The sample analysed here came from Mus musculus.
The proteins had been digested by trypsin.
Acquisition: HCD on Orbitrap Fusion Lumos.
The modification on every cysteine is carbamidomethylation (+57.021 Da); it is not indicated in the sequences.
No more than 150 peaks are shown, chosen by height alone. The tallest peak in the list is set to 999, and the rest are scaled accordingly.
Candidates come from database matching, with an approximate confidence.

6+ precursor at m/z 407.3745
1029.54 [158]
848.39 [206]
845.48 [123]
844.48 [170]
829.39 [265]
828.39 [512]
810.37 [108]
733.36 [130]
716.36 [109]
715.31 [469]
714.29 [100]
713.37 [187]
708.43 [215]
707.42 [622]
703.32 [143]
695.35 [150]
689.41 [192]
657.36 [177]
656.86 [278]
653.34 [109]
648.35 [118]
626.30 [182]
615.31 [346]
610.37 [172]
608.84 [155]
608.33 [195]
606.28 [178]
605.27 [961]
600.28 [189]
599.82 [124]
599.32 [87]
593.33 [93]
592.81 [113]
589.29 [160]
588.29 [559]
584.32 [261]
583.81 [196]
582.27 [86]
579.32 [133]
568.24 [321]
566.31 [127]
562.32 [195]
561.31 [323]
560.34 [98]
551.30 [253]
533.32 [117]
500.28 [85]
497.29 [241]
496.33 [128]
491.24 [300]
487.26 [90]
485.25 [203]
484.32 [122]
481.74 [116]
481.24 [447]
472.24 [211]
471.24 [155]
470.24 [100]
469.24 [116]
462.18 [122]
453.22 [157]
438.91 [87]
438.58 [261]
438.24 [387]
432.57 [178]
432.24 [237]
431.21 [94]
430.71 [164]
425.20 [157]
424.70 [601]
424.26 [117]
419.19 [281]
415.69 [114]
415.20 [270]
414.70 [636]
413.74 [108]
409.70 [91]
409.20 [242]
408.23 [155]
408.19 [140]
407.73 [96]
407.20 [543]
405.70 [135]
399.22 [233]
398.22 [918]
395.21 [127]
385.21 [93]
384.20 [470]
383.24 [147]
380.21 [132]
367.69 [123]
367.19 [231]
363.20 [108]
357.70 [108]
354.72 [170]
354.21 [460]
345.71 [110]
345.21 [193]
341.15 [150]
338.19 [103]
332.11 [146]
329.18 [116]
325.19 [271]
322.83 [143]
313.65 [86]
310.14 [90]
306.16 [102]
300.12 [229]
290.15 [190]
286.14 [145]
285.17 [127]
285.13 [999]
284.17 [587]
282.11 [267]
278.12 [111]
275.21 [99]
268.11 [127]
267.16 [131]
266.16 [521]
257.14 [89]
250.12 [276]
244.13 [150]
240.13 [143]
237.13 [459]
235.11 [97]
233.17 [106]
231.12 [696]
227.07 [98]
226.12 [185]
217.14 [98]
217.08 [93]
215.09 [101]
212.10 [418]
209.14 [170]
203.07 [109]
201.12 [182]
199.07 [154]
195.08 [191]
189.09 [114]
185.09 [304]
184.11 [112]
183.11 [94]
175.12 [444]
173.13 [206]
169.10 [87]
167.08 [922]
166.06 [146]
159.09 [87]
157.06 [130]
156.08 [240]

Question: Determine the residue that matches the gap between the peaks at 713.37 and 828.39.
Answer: Gap of 115.02 observed, consistent with residue mass 115.03 for aspartate (D).

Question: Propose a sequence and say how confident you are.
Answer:
1. LFHVSEDPSDPNEKHPNLVHK (0.99)

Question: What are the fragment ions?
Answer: y2 at 284.17; y3 at 383.24; y4 at 496.33; y5 at 610.37; y6 at 707.42; y6 2+ at 354.21; y7 at 844.48; y10 2+ at 608.33; y11 2+ at 656.86; y11 3+ at 438.24; b3 at 398.22; b4 at 497.29; b5 at 584.32; b6 at 713.37; b7 at 828.39; b7 2+ at 414.70; y2-H2O at 266.16; y6-NH3 2+ at 345.71; y10-H2O 2+ at 599.32; y10-NH3 2+ at 599.82; y11-NH3 2+ at 648.35; b3-H2O at 380.21; b5-H2O at 566.31; b6-H2O at 695.35; b7-H2O at 810.37; b7-H2O 2+ at 405.70; a2 at 233.17; int. DPS-H2O at 282.11; int. DPS at 300.12; int. PNL at 325.19; int. SED at 332.11; int. PNE at 341.15; int. FHV at 384.20; int. EKH at 395.21; int. PNLV at 424.26; int. PNEK at 469.24; int. FHVS at 471.24; int. PNLVH at 561.31; y2-H2O 13C at 267.16; y6 2+ 13C at 354.72; int. FHV 13C at 385.21; b3 13C at 399.22; b7 2+ 13C at 415.20; y11 3+ 13C at 438.58; y11 3+ 13C2 at 438.91; int. PNLVH 13C at 562.32; y10 2+ 13C at 608.84; y11 2+ 13C at 657.36; y6 13C at 708.43; b7 13C at 829.39; y7 13C at 845.48
Likely interfering peptide: EMIDKWEDR, charge 3, m/z 407.86; its peaks: y1 at 175.12; y2 at 290.15; y3 at 419.19; y4 at 605.27; y5 at 733.36; y6 at 848.39